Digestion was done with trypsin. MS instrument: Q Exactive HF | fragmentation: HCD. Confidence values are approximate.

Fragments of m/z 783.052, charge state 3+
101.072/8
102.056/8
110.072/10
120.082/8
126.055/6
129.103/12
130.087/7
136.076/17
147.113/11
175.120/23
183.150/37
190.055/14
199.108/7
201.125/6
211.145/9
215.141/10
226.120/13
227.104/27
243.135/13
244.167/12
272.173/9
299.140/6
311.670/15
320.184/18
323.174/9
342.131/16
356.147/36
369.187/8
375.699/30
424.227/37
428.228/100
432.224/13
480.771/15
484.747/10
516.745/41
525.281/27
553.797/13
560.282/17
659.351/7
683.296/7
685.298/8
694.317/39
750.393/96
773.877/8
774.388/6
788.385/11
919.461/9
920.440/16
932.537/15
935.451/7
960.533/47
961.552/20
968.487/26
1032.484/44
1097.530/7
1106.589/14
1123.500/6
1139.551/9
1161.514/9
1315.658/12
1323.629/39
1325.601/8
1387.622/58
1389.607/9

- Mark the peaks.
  {"b(4)": 428.23, "b(7)": 750.39, "y(12)": 1387.62, "b(9)": 960.53, "y(9)": 1032.48, "y(9)^2+": 516.75, "y(12)^2+": 694.32, "y(12)-CH4SO": 1323.63, "internal PL-CO": 183.15, "b(8)^2+": 424.23, "internal PEE": 356.15, "b(7)^2+": 375.70, "b(5)": 525.28, "internal PE": 227.10, "y(9)-CH4SO": 968.49, "y(1)": 175.12, "y(5)": 560.28, "a(9)": 932.54, "b(6)^2+": 311.67, "b(9)^2+": 480.77, "internal PQ": 226.12, "y(4)": 432.22, "b(12)": 1315.66, "y(7)": 788.39, "y(9)-CH4SO^2+": 484.75, "internal PL": 211.15, "internal PPQ": 323.17, "b(2)-NH3^2+": 120.08, "imm(Q)": 101.07, "imm(E)": 102.06, "internal PE-CO": 199.11, "y(10)-CH4SO": 1097.53, "y(6)": 659.35}

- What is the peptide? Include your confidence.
  RVGDPPQPLPEEPM(ox)EVQGAER
Match probability: 0.99

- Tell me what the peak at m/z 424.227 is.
  The annotation at m/z 424.227 is b(8)^2+, which stands for the first 8 residues (RVGDPPQP), charge 2+.

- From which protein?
  Large proline-rich protein BAG6 (BAG6, P46379), residues 942 to 962.